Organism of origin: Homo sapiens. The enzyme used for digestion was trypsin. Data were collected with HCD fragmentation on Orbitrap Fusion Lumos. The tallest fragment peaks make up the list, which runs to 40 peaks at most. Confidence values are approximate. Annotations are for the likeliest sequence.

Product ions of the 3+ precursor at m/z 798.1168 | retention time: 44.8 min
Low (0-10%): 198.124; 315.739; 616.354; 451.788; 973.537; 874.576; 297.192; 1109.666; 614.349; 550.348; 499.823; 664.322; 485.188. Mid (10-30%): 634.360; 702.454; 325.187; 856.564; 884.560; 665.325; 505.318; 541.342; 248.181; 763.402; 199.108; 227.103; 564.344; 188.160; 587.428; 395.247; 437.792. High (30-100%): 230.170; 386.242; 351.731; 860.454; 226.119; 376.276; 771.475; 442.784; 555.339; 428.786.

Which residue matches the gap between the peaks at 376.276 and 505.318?
For a gap of 129.042, the match is glutamate (E), with residue mass 129.043.

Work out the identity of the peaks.
198.124 internal-PQ-CO, 199.108 internal-PE-CO, 226.119 internal-PQ, 227.103 internal-PE, 230.170 cleaved tag, 325.187 internal-PQV, 351.731 b2++, 376.276 y1, 386.242 b3-H3PO4++, 442.784 b4-H3PO4++, 485.188 internal-PEEE, 505.318 y2, 555.339 b6-H3PO4++, 587.428 b1, 616.354 y3-H2O, 634.360 y3, 702.454 b2, 763.402 y4, 771.475 b3-H3PO4, 860.454 y5, 884.560 b4-H3PO4, 973.537 y6, 1109.666 b6-H3PO4

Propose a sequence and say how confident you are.
[TMT6plex]-K[TMT6plex]DS[Phospho]IPQVLLPEEEK[TMT6plex]
Confidence in the match: high, 99%
Lower-ranked matches: none close

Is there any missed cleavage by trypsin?
1, on the C-terminal side of K1.

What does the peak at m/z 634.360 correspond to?
The identity of the m/z 634.360 peak is y3: the last 3 residues (EEK), charge 1+.